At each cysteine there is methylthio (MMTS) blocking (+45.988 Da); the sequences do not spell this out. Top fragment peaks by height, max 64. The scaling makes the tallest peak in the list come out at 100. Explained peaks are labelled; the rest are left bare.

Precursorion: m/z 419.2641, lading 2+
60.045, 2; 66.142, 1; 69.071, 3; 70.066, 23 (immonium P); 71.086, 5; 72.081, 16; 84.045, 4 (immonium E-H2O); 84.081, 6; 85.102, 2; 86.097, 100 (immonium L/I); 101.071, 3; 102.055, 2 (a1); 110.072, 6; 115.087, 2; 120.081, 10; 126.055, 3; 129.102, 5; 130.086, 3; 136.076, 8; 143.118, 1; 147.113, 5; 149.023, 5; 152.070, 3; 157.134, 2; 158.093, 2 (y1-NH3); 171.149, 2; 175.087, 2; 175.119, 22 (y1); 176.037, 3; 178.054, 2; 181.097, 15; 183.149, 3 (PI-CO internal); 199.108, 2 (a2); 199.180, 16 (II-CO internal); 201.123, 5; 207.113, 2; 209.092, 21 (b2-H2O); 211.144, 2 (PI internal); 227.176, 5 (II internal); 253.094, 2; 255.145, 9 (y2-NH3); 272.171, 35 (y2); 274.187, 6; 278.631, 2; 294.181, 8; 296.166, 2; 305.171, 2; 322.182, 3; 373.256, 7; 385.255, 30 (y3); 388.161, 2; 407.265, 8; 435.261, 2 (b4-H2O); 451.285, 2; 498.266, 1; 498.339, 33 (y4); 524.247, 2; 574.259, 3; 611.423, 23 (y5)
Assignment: EPIIIPR
Probability: 99%
Other candidates: none found
Modifications: none
Chemical formula: C39H68N10O10
Explained intensity: 66%
Species: Saccharomyces cerevisiae
Stretches of unproven order: E1-P2

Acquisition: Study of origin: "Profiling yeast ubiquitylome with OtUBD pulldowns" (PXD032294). Organism(s): Saccharomyces cerevisiae. Sample details: material: whole cell lysate, affinity pulldown eluate; medium: YPD; time: mid-exponential phase. The protease used was trypsin. MS used: Q Exactive.